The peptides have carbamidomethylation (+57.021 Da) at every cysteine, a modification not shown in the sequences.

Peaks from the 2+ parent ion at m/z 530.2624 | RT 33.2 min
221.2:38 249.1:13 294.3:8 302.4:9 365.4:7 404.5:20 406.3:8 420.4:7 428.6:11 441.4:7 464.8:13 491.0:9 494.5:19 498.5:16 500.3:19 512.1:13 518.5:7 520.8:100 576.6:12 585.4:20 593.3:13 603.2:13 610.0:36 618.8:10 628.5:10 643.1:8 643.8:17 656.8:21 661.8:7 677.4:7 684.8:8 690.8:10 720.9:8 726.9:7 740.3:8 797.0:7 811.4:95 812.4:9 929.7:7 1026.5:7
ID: TFAM(+15.99)VEAFK
Estimated confidence: 99%
Molecular formula: C49H74N10O14S
Theoretical neutral mass: 1058.5107 Da
Error: -0.4 ppm
Share of listed intensity explained: 49%
Bond coverage: 6 of 8
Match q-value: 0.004
Observed mass: 1058.510 Da
Annotation: a2 (221.2), b2 (249.1), y2 (294.3), y3 (365.4), y7^2 (406.3), y4 (494.5), precursor-H2O^2 (520.8), y5 (593.3), b6-H2O (677.4), y6 (740.3), y7 (811.4), y7 13C (812.4)

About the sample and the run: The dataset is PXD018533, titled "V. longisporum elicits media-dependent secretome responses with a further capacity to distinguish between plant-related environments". The sample derives from Verticillium longisporum. Sample conditions: strain: Vl43; material: culture supernatant (exoproteome); medium: simulated xylem medium; time: 4 days in test medium after 4 days pre-culture. Digestion was done with trypsin. The measurements used LTQ Orbitrap Velos as the mass spectrometer and CID for fragmentation. The fragment scans are low resolution (about ±0.5 m/z).